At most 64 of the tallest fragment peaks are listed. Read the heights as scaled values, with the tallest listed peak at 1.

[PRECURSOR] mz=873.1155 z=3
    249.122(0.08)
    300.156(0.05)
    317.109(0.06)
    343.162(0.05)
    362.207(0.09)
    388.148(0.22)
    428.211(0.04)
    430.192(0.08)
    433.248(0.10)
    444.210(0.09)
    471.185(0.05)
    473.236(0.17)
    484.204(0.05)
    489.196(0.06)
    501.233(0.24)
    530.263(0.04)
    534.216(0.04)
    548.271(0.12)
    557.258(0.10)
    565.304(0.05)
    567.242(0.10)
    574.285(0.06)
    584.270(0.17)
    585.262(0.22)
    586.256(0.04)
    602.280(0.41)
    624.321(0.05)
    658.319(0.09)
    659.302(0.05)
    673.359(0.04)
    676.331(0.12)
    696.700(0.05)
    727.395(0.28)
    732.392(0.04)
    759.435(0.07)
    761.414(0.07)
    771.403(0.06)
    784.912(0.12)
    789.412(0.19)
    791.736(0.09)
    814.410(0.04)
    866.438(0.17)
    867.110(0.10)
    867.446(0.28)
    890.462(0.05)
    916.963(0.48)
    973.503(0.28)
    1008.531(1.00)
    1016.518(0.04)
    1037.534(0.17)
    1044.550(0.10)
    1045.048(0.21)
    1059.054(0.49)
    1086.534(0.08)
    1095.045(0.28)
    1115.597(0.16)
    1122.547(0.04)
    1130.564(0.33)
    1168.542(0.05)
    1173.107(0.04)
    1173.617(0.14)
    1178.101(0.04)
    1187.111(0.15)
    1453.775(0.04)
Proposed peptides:
* ASNDLTPAVFDSHYNIITLEQLR | very likely, 90%
PTMs: none | Monoisotopic mass: 2616.3184 Da | Cleavages seen: 6 of 22 | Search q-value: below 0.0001 | Observed mass: 2616.325 Da | Residues the ladder does not order: A1-N3, P7-F10, D11-I17, T18-R23
Ions assigned: 1008.531 y17^2, 1059.054 y18^2, 602.280 b6, 867.446 parent-17^3, 501.233 b5, 388.148 b4, 866.438 y14-17^2, 584.270 b6-18, 473.236 a5, 1115.597 y19^2, 867.110 parent-18^3, 444.210 internal NDLT, 430.192 internal SNDL, 759.435 y6, 317.109 internal SND, 574.285 a6, 343.162 internal NDL, 484.204 b5-17, 1173.107 y20^2, 1016.518 b10, 530.263 internal PAVFD

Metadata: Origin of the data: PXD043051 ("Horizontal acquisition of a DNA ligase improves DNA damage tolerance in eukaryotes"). This one is from Adineta vaga. Sample details: material: whole animal soluble protein extract. The protease used was trypsin. The peptides were measured on timsTOF Pro.